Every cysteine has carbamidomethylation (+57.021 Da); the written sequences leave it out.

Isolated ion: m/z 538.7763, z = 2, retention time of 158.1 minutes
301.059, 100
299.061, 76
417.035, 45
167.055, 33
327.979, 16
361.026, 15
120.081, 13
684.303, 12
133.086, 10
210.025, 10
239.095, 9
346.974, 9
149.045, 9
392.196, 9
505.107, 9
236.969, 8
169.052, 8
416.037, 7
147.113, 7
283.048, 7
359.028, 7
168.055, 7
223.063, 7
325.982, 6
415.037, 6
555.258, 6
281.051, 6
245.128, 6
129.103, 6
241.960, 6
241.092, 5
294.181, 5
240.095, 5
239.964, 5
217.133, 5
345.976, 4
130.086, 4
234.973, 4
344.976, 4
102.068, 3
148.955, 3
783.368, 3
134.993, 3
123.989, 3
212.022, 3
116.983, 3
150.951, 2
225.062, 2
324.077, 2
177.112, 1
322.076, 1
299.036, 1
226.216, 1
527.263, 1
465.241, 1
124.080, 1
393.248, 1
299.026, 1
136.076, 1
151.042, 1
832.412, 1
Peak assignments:
ion	m/z
imm F	120.08
y1-H2O	129.10
y1-NH3	130.09
imm Y	136.08
y1	147.11
a2	217.13
b2	245.13
y3	393.25
b5	684.30
y6	832.41
Rank 1: MLYEFFVK
Confidence: 0.75
Next best: anything else, 0.25
Observed mass: 1075.538 Da

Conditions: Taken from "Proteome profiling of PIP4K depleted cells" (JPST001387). Source organism: Homo sapiens. The sample: strain: U2OS; material: cells. The proteins were cleaved with trypsin. Note that the instrument was Q Exactive.